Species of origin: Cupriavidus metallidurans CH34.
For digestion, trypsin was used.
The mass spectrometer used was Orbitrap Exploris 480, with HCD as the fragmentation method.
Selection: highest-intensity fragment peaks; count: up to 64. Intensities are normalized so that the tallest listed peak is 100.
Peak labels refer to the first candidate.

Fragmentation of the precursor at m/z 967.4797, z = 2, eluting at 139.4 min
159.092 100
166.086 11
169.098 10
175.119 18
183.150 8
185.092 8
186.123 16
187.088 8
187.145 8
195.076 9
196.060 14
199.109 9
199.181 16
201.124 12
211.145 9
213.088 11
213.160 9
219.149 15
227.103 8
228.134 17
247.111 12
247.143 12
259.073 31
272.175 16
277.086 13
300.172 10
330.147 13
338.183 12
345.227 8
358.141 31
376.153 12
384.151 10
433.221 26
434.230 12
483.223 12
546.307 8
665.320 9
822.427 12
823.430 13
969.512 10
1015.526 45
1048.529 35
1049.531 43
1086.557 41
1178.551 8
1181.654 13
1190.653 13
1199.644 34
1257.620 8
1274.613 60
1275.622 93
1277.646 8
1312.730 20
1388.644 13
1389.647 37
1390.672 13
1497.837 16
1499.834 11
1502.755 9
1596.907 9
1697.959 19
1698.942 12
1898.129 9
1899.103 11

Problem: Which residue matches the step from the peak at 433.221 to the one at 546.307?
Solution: Gap of 113.086 observed, consistent with residue mass 113.084 for leucine or isoleucine (L/I).

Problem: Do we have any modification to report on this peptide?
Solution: No reportable modification.

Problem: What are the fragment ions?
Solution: y(1) at 175.119; y(2) at 338.183; y(6) at 822.427; y(8) at 1048.529; y(10) at 1274.613; y(11) at 1388.644; b(2) at 247.143; b(3) at 433.221; b(4) at 546.307; a(2) at 219.149; W immonium at 159.092; y(8)+i at 1049.531; y(10)+i at 1275.622

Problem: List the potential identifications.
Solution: FVWLNPEPEGLWQYR
Estimated probability: 99%
Other candidates: n/a